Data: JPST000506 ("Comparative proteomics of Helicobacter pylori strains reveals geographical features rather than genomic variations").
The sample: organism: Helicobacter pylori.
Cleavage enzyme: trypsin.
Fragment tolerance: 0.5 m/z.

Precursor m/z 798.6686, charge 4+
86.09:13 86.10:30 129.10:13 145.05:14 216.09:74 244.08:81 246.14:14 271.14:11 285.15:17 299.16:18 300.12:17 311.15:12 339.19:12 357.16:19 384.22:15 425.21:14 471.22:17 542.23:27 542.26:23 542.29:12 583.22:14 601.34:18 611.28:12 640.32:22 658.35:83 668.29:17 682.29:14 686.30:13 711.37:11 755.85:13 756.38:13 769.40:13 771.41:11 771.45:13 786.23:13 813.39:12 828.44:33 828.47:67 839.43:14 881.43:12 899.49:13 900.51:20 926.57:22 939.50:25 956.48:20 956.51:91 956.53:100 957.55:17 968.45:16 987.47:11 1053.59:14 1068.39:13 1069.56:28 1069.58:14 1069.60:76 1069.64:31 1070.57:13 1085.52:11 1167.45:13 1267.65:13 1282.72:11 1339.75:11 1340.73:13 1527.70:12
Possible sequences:
* ISFSYLKEVLVIM(ox)C(cam)TGGVSASGFKSLLLR, 0.90
Molecular formula: C145H239N35O41S2 | Mass error: -21.3 ppm | Explained intensity: 18% | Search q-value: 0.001 | Protein match: Glycosyltransferase (HP0102, A0A0S2Q0X0) | Protein's organism: Helicobacter pylori | Measured neutral mass: 3190.645 Da
Fragment ions:
- 86.10: imm. L/I
- 271.14: y2-NH3
- 384.22: y3-NH3
- 601.34: y5
- 640.32: b11 2+
- 711.37: b6
- 839.43: b7
- 900.51: y17 2+
- 956.53: y18 2+
- 968.45: b8
- 1339.75: b25 2+